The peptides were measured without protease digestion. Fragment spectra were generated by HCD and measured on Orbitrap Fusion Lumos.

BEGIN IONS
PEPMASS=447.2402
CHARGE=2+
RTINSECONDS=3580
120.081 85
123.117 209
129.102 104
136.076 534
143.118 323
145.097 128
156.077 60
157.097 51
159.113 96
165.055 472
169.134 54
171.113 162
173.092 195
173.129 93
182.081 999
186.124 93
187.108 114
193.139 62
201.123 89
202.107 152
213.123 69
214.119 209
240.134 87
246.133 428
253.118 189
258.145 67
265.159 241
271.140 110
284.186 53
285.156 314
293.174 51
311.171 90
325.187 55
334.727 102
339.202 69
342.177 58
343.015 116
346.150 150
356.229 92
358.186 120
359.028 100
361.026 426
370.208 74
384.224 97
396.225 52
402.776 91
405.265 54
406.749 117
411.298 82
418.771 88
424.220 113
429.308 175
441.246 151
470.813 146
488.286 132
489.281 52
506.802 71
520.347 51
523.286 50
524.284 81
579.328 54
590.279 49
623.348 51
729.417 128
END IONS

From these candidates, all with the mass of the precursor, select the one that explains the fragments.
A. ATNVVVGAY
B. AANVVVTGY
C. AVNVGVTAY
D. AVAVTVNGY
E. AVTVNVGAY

The answer is C. Matched b and y fragment ions: 3 for A, 1 for B, 6 for C, 2 for D and 3 for E.

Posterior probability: 0.99
Explained peaks:
m/z 182.081: y1
m/z 253.118: y2
m/z 171.113: b2
m/z 285.156: b3
m/z 384.224: b4
m/z 441.246: b5
m/z 424.220: b5-NH3
m/z 523.286: b6-NH3
m/z 623.348: b7-H2O
m/z 143.118: a2
m/z 356.229: a4
m/z 240.134: internal GVT-H2O
m/z 258.145: internal GVT
m/z 271.140: internal NVG
m/z 370.208: internal VNVG
m/z 136.076: immonium Y